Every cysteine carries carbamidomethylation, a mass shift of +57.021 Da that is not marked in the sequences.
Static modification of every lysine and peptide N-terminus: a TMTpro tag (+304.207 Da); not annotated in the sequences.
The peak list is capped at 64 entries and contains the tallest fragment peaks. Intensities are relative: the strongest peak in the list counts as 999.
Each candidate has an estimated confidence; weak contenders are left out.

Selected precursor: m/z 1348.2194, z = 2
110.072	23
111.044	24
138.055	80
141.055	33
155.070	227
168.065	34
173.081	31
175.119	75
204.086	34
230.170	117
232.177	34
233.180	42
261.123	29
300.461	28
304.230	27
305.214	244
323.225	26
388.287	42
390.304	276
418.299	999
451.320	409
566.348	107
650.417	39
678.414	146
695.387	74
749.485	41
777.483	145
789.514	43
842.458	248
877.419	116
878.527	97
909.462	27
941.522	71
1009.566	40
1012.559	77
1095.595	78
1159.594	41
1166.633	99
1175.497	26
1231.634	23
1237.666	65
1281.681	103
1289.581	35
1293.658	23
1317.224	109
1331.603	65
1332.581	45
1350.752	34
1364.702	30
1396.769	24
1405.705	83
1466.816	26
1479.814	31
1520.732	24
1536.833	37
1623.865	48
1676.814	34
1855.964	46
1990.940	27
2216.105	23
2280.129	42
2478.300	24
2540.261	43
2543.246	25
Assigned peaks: 451.320 y1 +K | 566.348 y2 +D | 695.387 y3 +E | 842.458 y4 +F | 941.522 y5 +V | 1012.559 y6 +A | 1159.594 y7 +M[+15.9949] | 909.462 y15^2 | 418.299 b1 +L | 678.414 b3 +PY | 777.483 b4 +V | 878.527 b5 +T | 1009.566 b6 +M | 1281.681 b10 | 1536.833 b13 +LAA | 1095.595 y7-CH4SO | 1166.633 y8-CH4SO | 1237.666 y9-CH4SO | 1350.752 y10-CH4SO | 390.304 a1 | 650.417 a3 | 749.485 a4 | 261.123 int(PY) | 305.214 intact tag
Call: LPYVTMGSGALAAM[+15.9949]AVFEDK - confident
Intensity explained: 65%; Cleavages seen: 13 of 19; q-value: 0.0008; From protein: proteasome endopeptidase complex (PSMB7, A0A9F5MNS3); Location: 212-231; Measured neutral mass: 2694.424 Da; Residues the ladder does not order: P2-Y3, G7-A10, L11-A13

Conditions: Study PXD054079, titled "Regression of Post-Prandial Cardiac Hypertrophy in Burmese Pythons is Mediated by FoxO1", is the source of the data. Species: Python bivittatus. Sample details: material: heart ventricle tissue; mixed: pooled feeding timepoints (TMT multiplex). enzyme=trypsin. Instrument | Q Exactive HF-X. These are deconvoluted peaks, so an ion of higher charge, the precursor included, can appear at its 1+ m/z.